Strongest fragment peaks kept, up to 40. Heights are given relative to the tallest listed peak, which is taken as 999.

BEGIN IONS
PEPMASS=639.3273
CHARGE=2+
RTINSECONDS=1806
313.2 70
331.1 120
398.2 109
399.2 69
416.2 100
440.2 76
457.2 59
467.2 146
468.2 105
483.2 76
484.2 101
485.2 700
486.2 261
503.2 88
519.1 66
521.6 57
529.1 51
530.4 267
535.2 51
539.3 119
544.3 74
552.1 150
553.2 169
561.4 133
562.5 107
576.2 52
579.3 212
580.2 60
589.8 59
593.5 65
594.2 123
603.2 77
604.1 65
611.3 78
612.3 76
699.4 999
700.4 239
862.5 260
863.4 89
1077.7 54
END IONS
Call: VTSQYPADAVAR
Confidence in the match: probable
Modified residues: none; Elemental formula: C55H88N16O19; Theoretical neutral mass: 1276.6412 Da; Precursor error: -0.9 ppm; Bond coverage: 4 of 11; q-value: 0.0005; Protein: Alanine aminotransferase (TCDM_05026, V5BJS7); Protein's organism: Trypanosoma cruzi; Measured neutral mass: 1276.640 Da; Residues whose order the peaks leave open: S3-Q4, P6-R12
Ion assignments: [(398.2, "b4-H2O"), (416.2, "b4 or y4"), (530.4, "y10-H2O²⁺"), (539.3, "y10²⁺"), (561.4, "b5-H2O"), (579.3, "b5"), (580.2, "b5 M+1"), (589.8, "y11²⁺"), (699.4, "y7"), (700.4, "y7 M+1"), (862.5, "y8"), (863.4, "y8 M+1"), (1077.7, "y10")]

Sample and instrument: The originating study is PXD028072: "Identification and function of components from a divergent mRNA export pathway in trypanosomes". Sample source (organism): Trypanosoma cruzi Dm28c. Sample conditions: strain: Dm28c; treatment: pull-down bait TceIF4AIII. Cleaved with trypsin. Instrument | LTQ Orbitrap XL ETD. Fragments were measured at unit resolution, so match them within 0.5 m/z.